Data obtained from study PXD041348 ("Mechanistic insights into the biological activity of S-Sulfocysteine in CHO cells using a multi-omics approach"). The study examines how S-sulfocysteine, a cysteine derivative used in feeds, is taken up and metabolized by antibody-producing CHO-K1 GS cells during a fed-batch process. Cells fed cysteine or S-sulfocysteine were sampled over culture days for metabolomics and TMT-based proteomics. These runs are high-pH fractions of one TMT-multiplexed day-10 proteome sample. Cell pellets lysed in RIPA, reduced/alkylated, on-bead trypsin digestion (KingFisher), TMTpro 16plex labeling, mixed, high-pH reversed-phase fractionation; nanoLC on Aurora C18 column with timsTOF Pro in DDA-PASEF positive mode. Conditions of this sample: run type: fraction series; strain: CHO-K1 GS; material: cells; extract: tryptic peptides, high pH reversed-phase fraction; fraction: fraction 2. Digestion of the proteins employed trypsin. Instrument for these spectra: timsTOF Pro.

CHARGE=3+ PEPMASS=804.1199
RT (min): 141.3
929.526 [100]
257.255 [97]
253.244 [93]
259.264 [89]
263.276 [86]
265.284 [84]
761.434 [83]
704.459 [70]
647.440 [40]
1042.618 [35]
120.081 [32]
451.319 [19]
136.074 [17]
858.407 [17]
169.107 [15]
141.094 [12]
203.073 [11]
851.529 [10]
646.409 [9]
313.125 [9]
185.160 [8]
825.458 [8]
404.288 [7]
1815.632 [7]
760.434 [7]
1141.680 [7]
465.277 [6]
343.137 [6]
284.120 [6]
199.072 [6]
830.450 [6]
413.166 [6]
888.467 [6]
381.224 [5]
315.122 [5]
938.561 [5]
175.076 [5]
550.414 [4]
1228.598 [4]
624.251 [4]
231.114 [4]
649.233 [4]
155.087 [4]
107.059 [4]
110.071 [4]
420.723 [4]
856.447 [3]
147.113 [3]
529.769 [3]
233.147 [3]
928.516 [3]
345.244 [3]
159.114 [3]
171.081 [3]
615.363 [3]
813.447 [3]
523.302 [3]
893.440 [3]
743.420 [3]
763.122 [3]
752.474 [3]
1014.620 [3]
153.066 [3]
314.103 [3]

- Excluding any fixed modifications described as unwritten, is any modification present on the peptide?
  The answer is yes: a TMTpro tag on the N-terminus and a TMTpro tag on K17.

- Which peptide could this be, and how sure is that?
  [+304.2071]-VLEDPAIVSDESFGPVK[+304.2071]
Probability correct: 99%

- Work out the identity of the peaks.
  120.081 (F immonium); 413.166 (internal EDPA); 451.319 (y1); 646.409 (b3); 647.440 (y3); 704.459 (y4); 743.420 (b4-H2O); 761.434 (b4); 825.458 (y13(2+)); 851.529 (y5); 929.526 (b6); 938.561 (y6); 1014.620 (a7); 1042.618 (b7); 1141.680 (b8)

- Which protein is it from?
  NAD kinase (H671_2g6800, A0A061IG80), residues 183 to 199 (not unique: other genes encoding it, 1).

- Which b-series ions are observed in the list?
  b3, b4, b6, b7 and b8.